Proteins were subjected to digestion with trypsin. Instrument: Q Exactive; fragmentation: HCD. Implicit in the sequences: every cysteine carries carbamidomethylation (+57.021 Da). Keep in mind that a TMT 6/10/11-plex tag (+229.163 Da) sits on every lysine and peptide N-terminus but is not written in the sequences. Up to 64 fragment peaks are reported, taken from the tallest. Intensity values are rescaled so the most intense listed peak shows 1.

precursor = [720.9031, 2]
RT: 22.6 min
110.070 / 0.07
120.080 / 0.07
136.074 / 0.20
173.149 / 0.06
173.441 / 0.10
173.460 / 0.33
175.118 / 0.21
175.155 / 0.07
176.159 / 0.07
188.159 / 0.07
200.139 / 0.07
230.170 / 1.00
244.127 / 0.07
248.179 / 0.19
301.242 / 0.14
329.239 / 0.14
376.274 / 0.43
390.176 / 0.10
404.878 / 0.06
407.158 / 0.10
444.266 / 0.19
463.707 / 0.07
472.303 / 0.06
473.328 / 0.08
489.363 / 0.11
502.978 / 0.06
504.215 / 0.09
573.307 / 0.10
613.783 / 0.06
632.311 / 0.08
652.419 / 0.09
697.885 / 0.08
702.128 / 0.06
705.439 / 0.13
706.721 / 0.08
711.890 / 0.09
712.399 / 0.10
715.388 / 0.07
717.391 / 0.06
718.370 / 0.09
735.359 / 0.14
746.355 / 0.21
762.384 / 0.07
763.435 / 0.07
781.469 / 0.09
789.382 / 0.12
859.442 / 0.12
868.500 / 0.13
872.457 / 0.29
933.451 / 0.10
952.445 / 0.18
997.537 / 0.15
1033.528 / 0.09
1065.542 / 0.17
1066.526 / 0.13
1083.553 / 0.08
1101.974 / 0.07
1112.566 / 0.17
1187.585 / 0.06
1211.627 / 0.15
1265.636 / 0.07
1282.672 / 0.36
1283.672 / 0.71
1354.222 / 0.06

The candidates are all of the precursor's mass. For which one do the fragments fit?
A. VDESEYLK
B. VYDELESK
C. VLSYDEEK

A

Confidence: confident, 99%
Annotated peaks: y1 at 376.274; y2 at 489.363; y3 at 652.419; y4 at 781.469; y5 at 868.500; y6 at 997.537; y7 at 1112.566; b1 at 329.239; b2 at 444.266; b3 at 573.307; b5 at 789.382; b6 at 952.445; b7 at 1065.542; a1 at 301.242; prec-H2O 2+ at 711.890; prec-NH3 2+ at 712.399; imm. Y at 136.074; tag ion at 230.170